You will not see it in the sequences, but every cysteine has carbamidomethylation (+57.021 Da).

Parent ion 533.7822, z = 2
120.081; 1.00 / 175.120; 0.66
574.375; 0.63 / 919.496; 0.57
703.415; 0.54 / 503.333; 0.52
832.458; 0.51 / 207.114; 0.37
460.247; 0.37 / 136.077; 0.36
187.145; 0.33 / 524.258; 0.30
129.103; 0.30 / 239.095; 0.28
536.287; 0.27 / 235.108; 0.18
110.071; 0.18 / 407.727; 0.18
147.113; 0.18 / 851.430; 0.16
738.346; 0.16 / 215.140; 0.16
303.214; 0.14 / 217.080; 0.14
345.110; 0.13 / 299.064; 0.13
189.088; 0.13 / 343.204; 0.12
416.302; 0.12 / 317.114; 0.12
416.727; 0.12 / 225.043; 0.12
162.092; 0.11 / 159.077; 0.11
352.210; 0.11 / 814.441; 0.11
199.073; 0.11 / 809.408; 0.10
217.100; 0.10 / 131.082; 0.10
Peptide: FSEEASLKR, almost certain
Modified residues: none | Chemical formula: C46H75N13O16 | Theoretical neutral mass: 1065.5455 Da | Error: +4.1 ppm | Intensity explained: 64% | Cleavages seen: 8 of 8 | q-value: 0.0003 | From protein: B-cell lymphoma 6 protein (BCL6, P41182) | Precursor neutral mass: 1065.550 Da | Residues the ladder does not order: none
Peak identities: 120.081 is immonium F, 131.082 is int. AS-CO, 159.077 is int. AS, 175.120 is y1, 207.114 is a2, 217.100 is b2-H2O, 235.108 is b2, 303.214 is y2, 343.204 is y6-H2O++, 352.210 is y6++, 407.727 is y7-H2O++, 416.302 is y3, 416.727 is y7++, 460.247 is y8++, 503.333 is y4, 574.375 is y5, 703.415 is y6, 814.441 is y7-H2O, 832.458 is y7, 919.496 is y8

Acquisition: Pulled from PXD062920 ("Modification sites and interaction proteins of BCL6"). The sample is from Homo sapiens. The study maps post-translational modification sites of the transcriptional repressor BCL6 and identifies its interacting proteins. BCL6 immunocomplexes were separated by gel, and the BCL6 band was excised and analysed by mass spectrometry. Recorded for this sample: material: BCL6 immunocomplex gel band; extract: BCL6 immunoprecipitation, in-gel trypsin digest; treatment: bait: BCL6. Proteins were proteolysed with trypsin. The peptide ions were fragmented by HCD; the mass spectrometer was Orbitrap Fusion Lumos.